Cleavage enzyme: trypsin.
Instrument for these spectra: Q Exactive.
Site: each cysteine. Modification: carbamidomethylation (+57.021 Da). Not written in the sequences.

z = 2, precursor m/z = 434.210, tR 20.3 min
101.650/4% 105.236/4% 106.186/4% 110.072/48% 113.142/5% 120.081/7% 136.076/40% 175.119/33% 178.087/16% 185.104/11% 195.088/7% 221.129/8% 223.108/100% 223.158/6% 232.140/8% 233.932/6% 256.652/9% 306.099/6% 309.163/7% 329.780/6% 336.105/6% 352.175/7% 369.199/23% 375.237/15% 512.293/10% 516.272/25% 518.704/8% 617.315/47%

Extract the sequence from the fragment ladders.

The neutral mass calculated from the precursor m/z 434.210 and charge 2+ is 866.405 Da.

Starting from water plus a proton (19.018), the y series reads from the C-terminus:
y1 175.119: +156.101 = R
y2 232.140: +57.021 = G
y3 369.199: +137.059 = H
y4 516.272: +147.073 = F
y5 617.315: +101.043 = T
Remaining mass between the last y ion and MH+: 250.10 = a mass that would fit S + Y

These steps get as far as <gap 250.10>TFHGR, leaving the gaps open.

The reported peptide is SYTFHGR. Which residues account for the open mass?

The gap of 250.10 is SY, calculated 250.095.
Peptide mass: 866.404 Da (calculated).

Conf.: 99%
Peak labels: 175.119 y1; 232.140 y2; 369.199 y3; 516.272 y4; 617.315 y5; 309.163 y5(2+); 352.175 y3-NH3; 223.108 a2; 195.088 int(HG); 110.072 immonium H; 120.081 immonium F; 136.076 immonium Y